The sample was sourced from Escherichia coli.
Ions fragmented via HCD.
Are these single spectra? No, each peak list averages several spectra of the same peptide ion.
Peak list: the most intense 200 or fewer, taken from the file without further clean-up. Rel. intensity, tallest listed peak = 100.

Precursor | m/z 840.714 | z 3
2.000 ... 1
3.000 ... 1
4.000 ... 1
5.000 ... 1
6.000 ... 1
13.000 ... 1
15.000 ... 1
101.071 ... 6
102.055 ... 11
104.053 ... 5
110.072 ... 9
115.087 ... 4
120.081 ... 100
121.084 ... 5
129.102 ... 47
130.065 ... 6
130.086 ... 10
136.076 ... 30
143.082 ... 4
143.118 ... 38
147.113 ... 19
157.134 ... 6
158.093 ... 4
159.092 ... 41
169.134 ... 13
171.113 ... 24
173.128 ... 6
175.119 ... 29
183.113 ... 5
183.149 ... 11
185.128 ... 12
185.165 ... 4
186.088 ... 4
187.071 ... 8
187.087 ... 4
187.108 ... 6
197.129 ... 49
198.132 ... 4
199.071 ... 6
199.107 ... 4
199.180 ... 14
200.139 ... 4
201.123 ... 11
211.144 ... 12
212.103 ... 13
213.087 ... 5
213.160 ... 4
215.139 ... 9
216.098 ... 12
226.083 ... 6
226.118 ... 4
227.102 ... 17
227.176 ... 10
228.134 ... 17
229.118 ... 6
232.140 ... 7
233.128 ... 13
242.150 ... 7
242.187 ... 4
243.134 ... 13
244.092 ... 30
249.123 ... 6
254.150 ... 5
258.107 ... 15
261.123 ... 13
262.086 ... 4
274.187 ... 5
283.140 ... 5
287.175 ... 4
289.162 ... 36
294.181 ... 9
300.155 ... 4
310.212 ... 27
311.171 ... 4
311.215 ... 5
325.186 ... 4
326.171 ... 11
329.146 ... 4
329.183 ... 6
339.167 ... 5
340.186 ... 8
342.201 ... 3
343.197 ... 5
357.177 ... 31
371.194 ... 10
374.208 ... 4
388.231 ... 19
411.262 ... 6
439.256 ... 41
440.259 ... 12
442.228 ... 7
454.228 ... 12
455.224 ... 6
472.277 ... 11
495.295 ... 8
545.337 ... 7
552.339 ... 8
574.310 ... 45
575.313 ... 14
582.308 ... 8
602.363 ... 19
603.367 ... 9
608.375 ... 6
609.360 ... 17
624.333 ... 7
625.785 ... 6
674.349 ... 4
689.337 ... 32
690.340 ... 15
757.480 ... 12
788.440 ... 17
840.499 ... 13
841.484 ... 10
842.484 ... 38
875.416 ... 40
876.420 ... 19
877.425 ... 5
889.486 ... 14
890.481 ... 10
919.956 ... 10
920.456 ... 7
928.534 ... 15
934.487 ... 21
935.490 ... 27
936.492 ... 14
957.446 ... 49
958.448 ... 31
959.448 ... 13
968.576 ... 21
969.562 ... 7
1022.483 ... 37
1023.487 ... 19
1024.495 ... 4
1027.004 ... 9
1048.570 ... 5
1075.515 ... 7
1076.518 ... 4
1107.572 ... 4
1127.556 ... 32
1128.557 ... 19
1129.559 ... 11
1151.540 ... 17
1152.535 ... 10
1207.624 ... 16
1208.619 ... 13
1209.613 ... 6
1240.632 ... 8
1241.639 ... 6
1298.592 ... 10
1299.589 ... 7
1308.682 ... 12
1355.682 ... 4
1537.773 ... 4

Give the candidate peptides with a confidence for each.
AVGEFGIDTANM[Oxidation]FEFWDWVGGR (confidence 99%)

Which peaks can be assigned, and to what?
102.055 -> immonium E | 104.053 -> immonium M | 120.081 -> immonium F | 121.084 -> immonium F M+1 | 143.118 -> a2+ | 158.093 -> y1-NH3+ | 159.092 -> immonium W | 171.113 -> b2+ | 175.119 -> y1+ | 200.139 -> a3+ | 228.134 -> b3+ | 232.140 -> y2+ | 289.162 -> y3+ | 329.183 -> a4+ | 339.167 -> b4-H2O+ | 357.177 -> b4+ | 388.231 -> y4+ | 574.310 -> y5+ | 575.313 -> y5+ M+1 | 674.349 -> b7+ | 689.337 -> y6+ | 690.340 -> y6+ M+1 | 875.416 -> y7+ | 876.420 -> y7+ M+1 | 877.425 -> y7+ M+2 | 1022.483 -> y8+ | 1023.487 -> y8+ M+1 | 1024.495 -> y8+ M+2 | 1075.515 -> b11+ | 1076.518 -> b11+ M+1 | 1298.592 -> y10+ | 1299.589 -> y10+ M+1